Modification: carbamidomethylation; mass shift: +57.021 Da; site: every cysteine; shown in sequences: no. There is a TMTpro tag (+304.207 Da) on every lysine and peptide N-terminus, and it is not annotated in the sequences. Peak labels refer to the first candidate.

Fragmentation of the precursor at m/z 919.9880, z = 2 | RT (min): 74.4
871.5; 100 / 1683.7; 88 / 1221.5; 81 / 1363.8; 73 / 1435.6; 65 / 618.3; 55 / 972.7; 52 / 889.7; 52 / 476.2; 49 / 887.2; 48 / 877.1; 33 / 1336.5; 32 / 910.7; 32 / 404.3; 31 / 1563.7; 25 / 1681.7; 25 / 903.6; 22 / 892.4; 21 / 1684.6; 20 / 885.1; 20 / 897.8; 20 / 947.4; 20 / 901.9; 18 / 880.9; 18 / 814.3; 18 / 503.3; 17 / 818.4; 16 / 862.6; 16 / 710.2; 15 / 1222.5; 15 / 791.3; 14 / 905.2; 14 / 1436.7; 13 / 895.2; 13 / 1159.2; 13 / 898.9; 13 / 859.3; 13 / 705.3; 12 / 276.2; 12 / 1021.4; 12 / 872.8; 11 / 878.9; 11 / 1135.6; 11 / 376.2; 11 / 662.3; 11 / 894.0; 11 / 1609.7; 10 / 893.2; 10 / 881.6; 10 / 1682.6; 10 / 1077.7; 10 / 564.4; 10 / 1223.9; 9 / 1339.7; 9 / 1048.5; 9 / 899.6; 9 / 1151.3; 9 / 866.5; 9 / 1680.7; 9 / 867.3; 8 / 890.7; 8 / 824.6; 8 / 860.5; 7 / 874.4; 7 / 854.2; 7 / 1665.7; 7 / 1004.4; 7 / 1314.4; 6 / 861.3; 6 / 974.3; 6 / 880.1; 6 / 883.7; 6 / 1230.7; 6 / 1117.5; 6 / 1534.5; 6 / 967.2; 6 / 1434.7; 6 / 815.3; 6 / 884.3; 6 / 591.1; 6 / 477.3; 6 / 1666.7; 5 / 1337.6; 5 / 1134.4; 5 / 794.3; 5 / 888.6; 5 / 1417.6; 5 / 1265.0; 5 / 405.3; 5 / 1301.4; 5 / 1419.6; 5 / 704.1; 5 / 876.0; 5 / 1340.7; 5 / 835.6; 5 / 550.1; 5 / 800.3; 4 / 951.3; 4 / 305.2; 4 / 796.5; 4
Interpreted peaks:
276.2 → y2
376.2 → a1
404.3 → b1
476.2 → y4
477.3 → y4 isotope
503.3 → b2
591.1 → y5
618.3 → b3
705.3 → b4
791.3 → y7
800.3 → b5-H2O
818.4 → b5
874.4 → y8-H2O
892.4 → y8
893.2 → y8 isotope
910.7 → p-H2O++
947.4 → b6
1004.4 → y9-NH3
1021.4 → y9
1048.5 → b7
1135.6 → b8
1221.5 → y11
1222.5 → y11 isotope
1230.7 → b9-H2O
1336.5 → y12
1337.6 → y12 isotope
1363.8 → b10
1434.7 → b11
1435.6 → y13
1436.7 → y13 isotope
1563.7 → b12
Ranking:
#1 VVDSLQ[Deamidated]TSLDAETR (almost certain)
Modified residues: deamidation on Q6 | Calculated mass: 1837.9594 Da | Error: +1.1 ppm | Matched intensity: 41% | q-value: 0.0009 | Observed mass: 1837.961 Da | Order taken from the database: T13-R14

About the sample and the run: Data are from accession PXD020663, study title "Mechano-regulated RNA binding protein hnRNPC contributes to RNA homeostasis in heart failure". Taxon: Homo sapiens. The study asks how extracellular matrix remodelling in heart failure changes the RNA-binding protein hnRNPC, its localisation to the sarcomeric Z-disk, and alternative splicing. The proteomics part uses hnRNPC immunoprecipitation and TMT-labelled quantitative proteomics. The peptides result from digestion with trypsin. MS instrument: Orbitrap Fusion Lumos | fragmentation: CID. Fragments were measured at unit resolution, so match them within 0.5 m/z.